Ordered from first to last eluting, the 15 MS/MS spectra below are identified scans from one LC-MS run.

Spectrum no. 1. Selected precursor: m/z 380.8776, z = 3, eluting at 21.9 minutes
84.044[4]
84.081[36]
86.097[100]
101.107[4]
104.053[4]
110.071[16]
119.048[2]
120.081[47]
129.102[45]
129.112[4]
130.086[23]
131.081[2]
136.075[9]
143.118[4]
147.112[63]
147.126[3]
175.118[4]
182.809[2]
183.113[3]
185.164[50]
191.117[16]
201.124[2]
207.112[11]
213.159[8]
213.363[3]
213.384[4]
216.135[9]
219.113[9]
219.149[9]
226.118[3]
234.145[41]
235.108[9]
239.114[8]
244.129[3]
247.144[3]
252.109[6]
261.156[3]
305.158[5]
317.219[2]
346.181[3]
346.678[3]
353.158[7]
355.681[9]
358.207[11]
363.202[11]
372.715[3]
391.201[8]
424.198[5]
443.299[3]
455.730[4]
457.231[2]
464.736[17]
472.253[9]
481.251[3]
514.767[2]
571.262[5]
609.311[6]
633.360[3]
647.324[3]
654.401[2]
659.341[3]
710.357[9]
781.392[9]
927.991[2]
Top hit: LVFATHNPNK 0.99
Assignments: immonium K-NH3 84.081, immonium L/I 86.097, immonium K 101.107, immonium H 110.071, immonium F 120.081, y1-H2O 129.102, y1-NH3 130.086, y2++ 131.081, y1 147.112, a2 185.164, internal-FA-CO 191.117, b2 213.159, internal-FA 219.113, internal-VF-CO 219.149, internal-TH 239.114, y2-NH3 244.129, internal-VF 247.144, internal-HN 252.109, y2 261.156, y5++ 305.158, y6-H2O++ 346.678, internal-THN 353.158, y6++ 355.681, y3 358.207, y7++ 391.201, y8-H2O++ 455.730, y8++ 464.736, y4 472.253, y5 609.311, y6 710.357, y7 781.392

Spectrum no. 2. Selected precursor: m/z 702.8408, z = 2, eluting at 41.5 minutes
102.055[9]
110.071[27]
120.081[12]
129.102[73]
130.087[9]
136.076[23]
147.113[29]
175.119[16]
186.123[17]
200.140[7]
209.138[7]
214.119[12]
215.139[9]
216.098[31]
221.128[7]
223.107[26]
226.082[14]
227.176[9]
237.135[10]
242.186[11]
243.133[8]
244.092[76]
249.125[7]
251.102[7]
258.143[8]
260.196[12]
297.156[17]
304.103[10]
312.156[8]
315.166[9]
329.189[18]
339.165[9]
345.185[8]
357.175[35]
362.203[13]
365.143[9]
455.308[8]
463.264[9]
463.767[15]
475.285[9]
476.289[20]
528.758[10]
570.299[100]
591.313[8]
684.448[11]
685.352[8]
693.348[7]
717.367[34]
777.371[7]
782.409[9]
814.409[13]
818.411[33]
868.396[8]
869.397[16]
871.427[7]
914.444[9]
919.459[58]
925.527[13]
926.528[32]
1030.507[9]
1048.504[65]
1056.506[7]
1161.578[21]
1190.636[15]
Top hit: NEIETTFPGSPGR 0.99
Assignments: immonium E 102.055, immonium F 120.081, y1 175.119, internal-EI-CO 215.139, a2 216.098, b2-H2O 226.082, internal-EI 243.133, b2 244.092, y3 329.189, b3-H2O 339.165, b3 357.175, y6 570.299, y7 717.367, y8 818.411, y9 919.459, y10 1048.504, y11 1161.578

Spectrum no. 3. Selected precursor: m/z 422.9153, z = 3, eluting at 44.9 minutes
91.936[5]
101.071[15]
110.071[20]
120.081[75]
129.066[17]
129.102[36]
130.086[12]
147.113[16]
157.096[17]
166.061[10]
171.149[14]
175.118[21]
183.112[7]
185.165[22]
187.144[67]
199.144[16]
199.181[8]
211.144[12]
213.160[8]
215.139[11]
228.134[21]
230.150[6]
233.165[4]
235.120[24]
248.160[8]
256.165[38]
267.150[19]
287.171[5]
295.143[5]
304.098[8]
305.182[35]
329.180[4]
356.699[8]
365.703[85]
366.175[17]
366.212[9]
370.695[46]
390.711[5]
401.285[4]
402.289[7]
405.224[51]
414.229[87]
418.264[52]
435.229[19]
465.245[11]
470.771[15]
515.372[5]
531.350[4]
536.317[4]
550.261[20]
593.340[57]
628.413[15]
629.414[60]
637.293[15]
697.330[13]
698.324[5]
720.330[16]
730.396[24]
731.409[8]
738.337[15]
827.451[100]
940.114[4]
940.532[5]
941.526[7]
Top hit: AGVVLPHGTLFR 0.99
Assignments: a2 101.071, immonium H 110.071, immonium F 120.081, b2 129.066, internal-GV-CO 129.102, internal-GV 157.096, internal-VV-CO 171.149, y1 175.118, internal-VL-CO 185.165, internal-TL-CO 187.144, internal-VV 199.144, internal-LP 211.144, internal-VL 213.160, internal-TL 215.139, b3 228.134, internal-PH 235.120, internal-GVV 256.165, y6-H2O++ 356.699, y6++ 365.703, b8++ 366.212, y7-H2O++ 405.224, y7++ 414.229, y8++ 470.771, y4 536.317, y5 593.340, y6 730.396, y7 827.451, y8 940.532
Probable co-eluting peptide: DIHVGDTIIGTK, charge 3, m/z 423.57; its peaks: y1 147.113, y2 248.160, y3 305.182, b3 366.175, y4 418.264, b4 465.245, y5 531.350, b6 637.293, b7 738.337

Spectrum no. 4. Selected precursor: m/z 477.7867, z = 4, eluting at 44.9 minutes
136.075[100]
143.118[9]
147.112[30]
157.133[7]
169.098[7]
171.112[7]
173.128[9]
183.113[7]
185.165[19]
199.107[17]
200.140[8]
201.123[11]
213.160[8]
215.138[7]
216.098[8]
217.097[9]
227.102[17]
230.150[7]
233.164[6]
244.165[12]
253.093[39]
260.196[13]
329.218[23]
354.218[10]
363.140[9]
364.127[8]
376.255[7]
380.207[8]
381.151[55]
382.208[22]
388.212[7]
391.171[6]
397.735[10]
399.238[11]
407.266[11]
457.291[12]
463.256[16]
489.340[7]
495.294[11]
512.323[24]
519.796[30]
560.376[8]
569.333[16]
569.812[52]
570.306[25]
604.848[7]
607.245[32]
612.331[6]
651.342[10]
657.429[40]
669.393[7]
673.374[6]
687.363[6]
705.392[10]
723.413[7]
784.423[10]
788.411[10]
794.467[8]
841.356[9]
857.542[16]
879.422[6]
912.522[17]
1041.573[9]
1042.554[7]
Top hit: KGVNLPNTNISLPALTKK 0.99
Assignments: y1 147.112, b2-NH3 169.098, y6++ 329.218, y3 376.255, b4-NH3 382.208, b4 399.238, y4 489.340, b5-NH3 495.294, b5 512.323, y5 560.376, b11++ 569.812, y6 657.429, b7 723.413, y8 857.542
Probable co-eluting peptide: DHQPEYPEKDVYFLK, charge 4, m/z 477.74; its peaks: b2 253.093, y2 260.196, b3 381.151, y3 407.266, b5 607.245, y5 669.393, y6 784.423, y7 912.522

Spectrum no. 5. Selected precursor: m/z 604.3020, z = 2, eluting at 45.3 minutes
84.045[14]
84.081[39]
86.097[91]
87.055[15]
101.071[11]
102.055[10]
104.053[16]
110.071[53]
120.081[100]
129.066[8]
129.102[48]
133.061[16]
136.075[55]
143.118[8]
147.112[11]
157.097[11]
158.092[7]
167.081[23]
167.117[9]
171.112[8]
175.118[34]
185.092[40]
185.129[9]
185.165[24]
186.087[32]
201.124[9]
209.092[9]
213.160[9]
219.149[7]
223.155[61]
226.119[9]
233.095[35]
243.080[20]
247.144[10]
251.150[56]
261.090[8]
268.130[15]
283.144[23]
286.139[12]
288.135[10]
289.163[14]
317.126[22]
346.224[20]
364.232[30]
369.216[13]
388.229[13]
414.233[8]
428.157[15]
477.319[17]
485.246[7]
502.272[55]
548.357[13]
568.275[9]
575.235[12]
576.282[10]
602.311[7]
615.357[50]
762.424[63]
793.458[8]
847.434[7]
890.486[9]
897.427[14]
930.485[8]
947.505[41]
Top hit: EMGQFLNVNR 0.90
Assignments: immonium E-H2O 84.045, immonium L/I 86.097, immonium N 87.055, immonium Q 101.071, a1 102.055, immonium M 104.053, immonium F 120.081, y1-NH3 158.092, y1 175.118, internal-GQ 186.087, a2 233.095, b2-H2O 243.080, b2 261.090, y2 289.163, internal-MGQ 317.126, y3 388.229, b4-H2O 428.157, y4-NH3 485.246, y4 502.272, y5 615.357, y6 762.424, y7 890.486, y8-NH3 930.485, y8 947.505

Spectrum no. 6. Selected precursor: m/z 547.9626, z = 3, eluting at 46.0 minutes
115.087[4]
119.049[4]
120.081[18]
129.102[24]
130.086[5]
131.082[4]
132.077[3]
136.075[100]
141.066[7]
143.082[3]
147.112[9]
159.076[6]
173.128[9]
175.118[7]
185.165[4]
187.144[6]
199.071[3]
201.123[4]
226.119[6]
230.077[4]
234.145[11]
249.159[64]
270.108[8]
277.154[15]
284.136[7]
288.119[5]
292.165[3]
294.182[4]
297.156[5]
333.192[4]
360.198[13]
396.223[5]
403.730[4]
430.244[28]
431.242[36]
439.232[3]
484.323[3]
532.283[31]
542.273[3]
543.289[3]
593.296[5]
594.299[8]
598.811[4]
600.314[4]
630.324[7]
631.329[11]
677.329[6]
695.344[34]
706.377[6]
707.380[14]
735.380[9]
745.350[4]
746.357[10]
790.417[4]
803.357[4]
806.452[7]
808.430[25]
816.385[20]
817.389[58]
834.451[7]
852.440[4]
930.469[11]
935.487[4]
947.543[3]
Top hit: YKFPQAVLYTAGQR 0.99
Assignments: immonium F 120.081, immonium Y 136.075, y1 175.118, b2 292.165, internal-PQA 297.156, y3 360.198, internal-PQAV 396.223, y4 431.242, b3 439.232, y5 532.283, y6-H2O 677.329, y6 695.344, b6 735.380, y7-H2O 790.417, a7 806.452, y7 808.430, b7 834.451, b8 947.543

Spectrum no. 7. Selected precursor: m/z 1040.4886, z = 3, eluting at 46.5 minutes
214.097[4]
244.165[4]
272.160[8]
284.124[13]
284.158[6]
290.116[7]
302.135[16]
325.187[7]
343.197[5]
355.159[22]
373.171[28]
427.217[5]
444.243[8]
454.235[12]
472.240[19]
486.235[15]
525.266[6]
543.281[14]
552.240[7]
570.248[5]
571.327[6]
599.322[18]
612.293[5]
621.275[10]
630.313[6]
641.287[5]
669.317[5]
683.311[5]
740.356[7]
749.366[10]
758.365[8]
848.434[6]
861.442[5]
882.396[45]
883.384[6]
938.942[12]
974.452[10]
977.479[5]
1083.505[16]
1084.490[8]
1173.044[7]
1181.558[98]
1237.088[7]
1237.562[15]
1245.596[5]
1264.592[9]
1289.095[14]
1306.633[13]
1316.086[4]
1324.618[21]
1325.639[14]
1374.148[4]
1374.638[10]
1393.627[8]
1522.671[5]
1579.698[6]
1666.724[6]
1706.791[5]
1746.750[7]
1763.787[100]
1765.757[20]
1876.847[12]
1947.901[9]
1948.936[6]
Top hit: AETAVASQPVSMALPSGEEGTEEVKNSNMR 0.99
Assignments: internal-TAV 272.160, b3-H2O 284.124, internal-PVS 284.158, internal-SMA 290.116, b3 302.135, internal-QPV 325.187, internal-TAVA 343.197, b4-H2O 355.159, b4 373.171, a5 444.243, b5-H2O 454.235, b5 472.240, internal-PVSMA 486.235, b6-H2O 525.266, b6 543.281, internal-PVSMAL 599.322, b7-H2O 612.293, y5 621.275, b7 630.313, b8-H2O 740.356, y6 749.366, b8 758.365, y7 848.434, y16++ 882.396, y17++ 938.942, y18++ 974.452, y8 977.479, y20++ 1083.505, y22-NH3++ 1173.044, y22++ 1181.558, y23-NH3++ 1237.088, y23++ 1245.596, y11 1264.592, y24++ 1289.095, y25-NH3++ 1316.086, y25++ 1324.618, y26++ 1374.148, y26++ iso1 1374.638, y12 1393.627, y13 1522.671, y14 1579.698, y15 1666.724, y16-NH3 1746.750, y16 1763.787, y17 1876.847, y18 1947.901

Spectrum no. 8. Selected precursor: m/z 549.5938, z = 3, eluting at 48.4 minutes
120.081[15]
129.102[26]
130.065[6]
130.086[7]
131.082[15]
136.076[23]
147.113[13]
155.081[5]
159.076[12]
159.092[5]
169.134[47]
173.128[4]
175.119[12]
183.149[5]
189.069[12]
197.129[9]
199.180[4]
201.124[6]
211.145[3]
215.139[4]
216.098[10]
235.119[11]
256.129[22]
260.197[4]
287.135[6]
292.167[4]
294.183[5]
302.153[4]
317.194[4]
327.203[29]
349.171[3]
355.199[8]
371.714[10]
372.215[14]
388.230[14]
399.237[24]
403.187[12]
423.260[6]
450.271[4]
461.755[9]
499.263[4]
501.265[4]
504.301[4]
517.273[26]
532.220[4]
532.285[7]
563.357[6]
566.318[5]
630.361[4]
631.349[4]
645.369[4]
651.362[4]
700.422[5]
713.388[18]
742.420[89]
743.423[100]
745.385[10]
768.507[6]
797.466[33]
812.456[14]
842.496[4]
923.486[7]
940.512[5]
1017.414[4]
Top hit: YKYNWM(ox)DIEAAAR 0.90
Assignments: immonium Y 136.076, immonium W 159.092, y1 175.119, b2 292.167, y3 317.194, y4 388.230, y5-H2O 499.263, y5 517.273, y6 630.361, y7 745.385, b7 1017.414

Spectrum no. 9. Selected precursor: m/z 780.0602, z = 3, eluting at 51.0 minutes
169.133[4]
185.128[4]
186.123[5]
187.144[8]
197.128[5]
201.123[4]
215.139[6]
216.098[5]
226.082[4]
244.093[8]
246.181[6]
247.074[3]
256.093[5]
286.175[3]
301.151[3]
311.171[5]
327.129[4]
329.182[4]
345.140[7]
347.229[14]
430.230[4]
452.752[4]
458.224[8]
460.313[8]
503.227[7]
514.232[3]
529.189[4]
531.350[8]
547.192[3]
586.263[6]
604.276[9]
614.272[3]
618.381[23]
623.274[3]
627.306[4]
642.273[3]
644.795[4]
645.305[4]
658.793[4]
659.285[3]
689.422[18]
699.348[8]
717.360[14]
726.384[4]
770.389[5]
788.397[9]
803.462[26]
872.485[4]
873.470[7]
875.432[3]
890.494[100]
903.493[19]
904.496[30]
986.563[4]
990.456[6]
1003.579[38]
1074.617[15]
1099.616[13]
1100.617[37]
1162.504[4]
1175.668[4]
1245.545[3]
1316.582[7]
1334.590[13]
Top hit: GKDM(ox)SAIASDNGVSVSNASALTVK 0.90
Assignments: b2 186.123, y2 246.181, internal-VSV 286.175, b3 301.151, y3 347.229, y4 460.313, y5 531.350, y6 618.381, b13-NH3++ 623.274, y7 689.422, y8 803.462, y9-H2O 872.485, y9-NH3 873.470, y9 890.494, y12 1175.668, b13-NH3 1245.545

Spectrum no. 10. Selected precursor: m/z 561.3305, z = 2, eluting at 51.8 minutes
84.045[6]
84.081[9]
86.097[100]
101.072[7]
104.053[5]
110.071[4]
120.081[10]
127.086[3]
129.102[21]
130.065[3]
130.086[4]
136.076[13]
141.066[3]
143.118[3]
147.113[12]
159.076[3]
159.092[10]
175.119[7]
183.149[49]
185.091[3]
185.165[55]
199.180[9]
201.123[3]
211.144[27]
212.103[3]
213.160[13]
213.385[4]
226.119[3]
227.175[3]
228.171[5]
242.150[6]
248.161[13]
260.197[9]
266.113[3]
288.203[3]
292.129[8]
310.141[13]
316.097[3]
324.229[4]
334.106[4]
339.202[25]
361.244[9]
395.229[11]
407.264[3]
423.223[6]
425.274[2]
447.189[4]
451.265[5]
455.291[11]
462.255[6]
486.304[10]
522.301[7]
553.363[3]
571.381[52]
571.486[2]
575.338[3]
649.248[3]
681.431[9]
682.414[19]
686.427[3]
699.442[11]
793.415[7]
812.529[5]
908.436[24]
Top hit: (pyro)-QTPIQPIITK 0.99
Assignments: a1 84.045, immonium K-NH3 84.081, immonium L/I 86.097, immonium Q 101.072, y1-H2O 129.102, y1-NH3 130.086, y1 147.113, internal-PI-CO 183.149, a2 185.091, internal-II-CO 199.180, internal-PI 211.144, internal-QP 226.119, internal-II 227.175, internal-IQ 242.150, y2 248.161, b3-H2O 292.129, b3 310.141, internal-PII 324.229, internal-PIQ 339.202, y3 361.244, a4 395.229, b4 423.223, internal-PIIT 425.274, y8++ 455.291, y5-H2O 553.363, y5 571.381, y6-H2O 681.431, y6-NH3 682.414, y6 699.442, y7 812.529
Probable co-eluting peptide: LVDSMLSDIK, charge 2, m/z 560.80; its peaks: b2 213.160, y2 260.197, y4 462.255, y5 575.338, y7 793.415, y8 908.436

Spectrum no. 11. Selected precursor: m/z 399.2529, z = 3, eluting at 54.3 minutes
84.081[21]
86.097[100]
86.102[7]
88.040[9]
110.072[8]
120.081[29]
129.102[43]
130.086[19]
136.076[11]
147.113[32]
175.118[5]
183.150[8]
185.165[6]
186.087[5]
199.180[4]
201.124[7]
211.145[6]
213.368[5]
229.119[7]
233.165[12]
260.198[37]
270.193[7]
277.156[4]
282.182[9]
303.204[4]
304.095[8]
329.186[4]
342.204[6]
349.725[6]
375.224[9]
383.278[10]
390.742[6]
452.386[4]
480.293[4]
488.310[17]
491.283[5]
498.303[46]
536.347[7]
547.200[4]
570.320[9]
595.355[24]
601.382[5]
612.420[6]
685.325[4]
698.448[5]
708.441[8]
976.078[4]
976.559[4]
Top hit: RILDPLIDIK 0.99
Assignments: immonium K-NH3 84.081, immonium L/I 86.097, immonium D 88.040, y1-H2O 129.102, y1-NH3 130.086, y1 147.113, internal-PL-CO 183.150, internal-LD-CO 201.124, internal-PL 211.145, internal-LD 229.119, y2 260.198, b2 270.193, internal-ILD 342.204, y6++ 349.725, y3 375.224, b3 383.278, b4-H2O 480.293, y4 488.310, b4 498.303, b5 595.355, y6 698.448, b6 708.441

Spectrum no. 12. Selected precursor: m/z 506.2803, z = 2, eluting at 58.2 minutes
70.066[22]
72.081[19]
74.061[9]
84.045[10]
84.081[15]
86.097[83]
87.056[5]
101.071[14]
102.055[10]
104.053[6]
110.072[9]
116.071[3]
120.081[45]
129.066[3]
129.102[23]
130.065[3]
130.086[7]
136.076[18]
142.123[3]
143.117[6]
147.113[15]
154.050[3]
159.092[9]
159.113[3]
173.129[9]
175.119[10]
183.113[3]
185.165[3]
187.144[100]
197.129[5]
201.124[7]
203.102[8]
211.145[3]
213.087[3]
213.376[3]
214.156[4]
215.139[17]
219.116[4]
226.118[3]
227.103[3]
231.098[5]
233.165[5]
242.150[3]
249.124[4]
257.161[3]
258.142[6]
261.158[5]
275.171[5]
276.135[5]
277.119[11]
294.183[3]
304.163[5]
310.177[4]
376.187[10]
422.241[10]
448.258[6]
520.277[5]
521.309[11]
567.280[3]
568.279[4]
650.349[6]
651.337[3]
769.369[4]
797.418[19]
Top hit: TIFEVFQK 0.99
Assignments: immonium V 72.081, a1 74.061, immonium E-H2O 84.045, immonium K-NH3 84.081, immonium L/I 86.097, immonium Q 101.071, immonium E 102.055, immonium F 120.081, y1-H2O 129.102, y1-NH3 130.086, y1 147.113, a2 187.144, b2-H2O 197.129, b2 215.139, internal-FE-CO 249.124, y2-H2O 257.161, y2-NH3 258.142, y4++ 261.158, y2 275.171, internal-FQ 276.135, internal-FE 277.119, internal-FEV 376.187, y3 422.241, y4 521.309, y5 650.349, y6 797.418

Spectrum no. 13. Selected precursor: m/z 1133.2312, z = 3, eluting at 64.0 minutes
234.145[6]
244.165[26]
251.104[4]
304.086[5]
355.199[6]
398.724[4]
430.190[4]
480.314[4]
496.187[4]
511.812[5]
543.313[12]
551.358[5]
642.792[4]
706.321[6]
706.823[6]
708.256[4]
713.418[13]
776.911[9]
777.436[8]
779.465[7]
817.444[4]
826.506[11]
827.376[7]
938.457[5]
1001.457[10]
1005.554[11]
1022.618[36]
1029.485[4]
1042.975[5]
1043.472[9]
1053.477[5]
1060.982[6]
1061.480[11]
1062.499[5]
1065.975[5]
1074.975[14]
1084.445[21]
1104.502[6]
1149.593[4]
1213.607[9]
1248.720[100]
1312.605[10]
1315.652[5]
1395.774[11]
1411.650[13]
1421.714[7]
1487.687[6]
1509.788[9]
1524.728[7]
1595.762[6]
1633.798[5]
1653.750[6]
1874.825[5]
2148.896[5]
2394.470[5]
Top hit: TGDTMSDEKHPIVLESM(ox)NFPEPVIGIAVEPK as its M+1 isotope 0.90
Assignments: y2 244.165, y3-H2O 355.199, internal-PVIGI 480.314, internal-SM(ox)NF 496.187, y10++ 511.812, y5 543.313, internal-PVIGIA 551.358, b13++ 706.321, b13++ iso1 706.823, b7 708.256, y7 713.418, y8 826.506, b18++ 1001.457, y10 1022.618, b19-H2O++ 1065.975, b19++ 1074.975, b10-H2O 1084.445, y12 1248.720, b12 1312.605, y13 1395.774, b13 1411.650, b14 1524.728, b15 1653.750

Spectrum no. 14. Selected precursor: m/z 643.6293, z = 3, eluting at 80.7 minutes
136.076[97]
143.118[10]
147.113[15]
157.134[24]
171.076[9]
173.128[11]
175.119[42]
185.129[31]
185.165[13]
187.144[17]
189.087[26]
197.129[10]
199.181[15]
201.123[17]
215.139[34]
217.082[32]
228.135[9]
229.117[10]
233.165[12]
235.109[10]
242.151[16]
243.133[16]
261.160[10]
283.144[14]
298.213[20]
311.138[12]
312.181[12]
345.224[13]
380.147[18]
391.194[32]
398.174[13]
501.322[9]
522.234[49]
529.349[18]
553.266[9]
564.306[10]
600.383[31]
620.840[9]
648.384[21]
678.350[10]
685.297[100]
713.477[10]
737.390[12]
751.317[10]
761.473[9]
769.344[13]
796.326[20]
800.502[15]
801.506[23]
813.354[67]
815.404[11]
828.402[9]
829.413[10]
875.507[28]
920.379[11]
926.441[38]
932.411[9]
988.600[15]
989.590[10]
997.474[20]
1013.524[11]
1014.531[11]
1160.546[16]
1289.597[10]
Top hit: SEYFLEYALQYMSER 0.99
Assignments: immonium Y 136.076, internal-AL-CO 157.134, y1 175.119, internal-AL 185.129, a2 189.087, internal-LE-CO 215.139, b2 217.082, internal-FL-CO 233.165, internal-YA 235.109, internal-LQ 242.151, internal-LE 243.133, internal-FL 261.160, internal-YF-CO 283.144, internal-YF 311.138, b3 380.147, y3 391.194, y6-H2O++ 398.174, y4 522.234, internal-EYFL 553.266, y5 685.297, b6-H2O 751.317, b6 769.344, y6-NH3 796.326, y6 813.354, y7 926.441, b7 932.411, y8 997.474, y9 1160.546, y10 1289.597
Probable co-eluting peptide: IKNLEDDIALSLAALGIR, charge 3, m/z 642.37; its peaks: y3 345.224, y5 529.349, y6 600.383, y8 800.502

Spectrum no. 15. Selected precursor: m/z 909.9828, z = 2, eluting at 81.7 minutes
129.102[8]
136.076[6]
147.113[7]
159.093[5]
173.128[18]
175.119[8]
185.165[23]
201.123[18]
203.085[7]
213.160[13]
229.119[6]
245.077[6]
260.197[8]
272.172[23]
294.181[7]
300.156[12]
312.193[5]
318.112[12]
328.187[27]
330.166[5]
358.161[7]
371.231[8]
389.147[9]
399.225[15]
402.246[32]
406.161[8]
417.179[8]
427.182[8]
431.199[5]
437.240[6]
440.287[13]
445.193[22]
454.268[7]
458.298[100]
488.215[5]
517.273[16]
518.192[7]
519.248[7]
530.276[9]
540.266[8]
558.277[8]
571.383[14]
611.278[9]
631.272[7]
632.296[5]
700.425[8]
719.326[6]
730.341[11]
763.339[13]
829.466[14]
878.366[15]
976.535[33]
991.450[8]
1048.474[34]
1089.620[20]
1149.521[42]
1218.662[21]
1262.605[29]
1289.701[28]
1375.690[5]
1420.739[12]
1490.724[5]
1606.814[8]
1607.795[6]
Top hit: VLDAMAEIFEEIPTLK 0.99
Assignments: y1-H2O 129.102, y1 147.113, a2 185.165, internal-LD-CO 201.123, internal-AM 203.085, b2 213.160, internal-LD 229.119, y2 260.197, internal-IPT-H2O 294.181, internal-LDA 300.156, internal-IPT 312.193, internal-DAM 318.112, b3 328.187, a4 371.231, internal-DAMA 389.147, b4 399.225, internal-FEE 406.161, internal-LDAM 431.199, y4-H2O 440.287, y4 458.298, internal-EIFE 519.248, y5 571.383, y6 700.425, b7 730.341, y7 829.466, y8 976.535, y9 1089.620, y10 1218.662, y11 1289.701, y12 1420.739, y14 1606.814

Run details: Sample origin: Maribacter sp. MAR_2009_72. Recorded for this sample: strain: MAR_2009_72 (DSM 29384); material: cells; medium: HaHa_100V with 0.3 g/L casamino acids; treatment: galactose; dose: 2 g/L; time: harvest at OD600 0.25. The sample was digested using trypsin. Instrument: Q Exactive HF; fragmentation: HCD.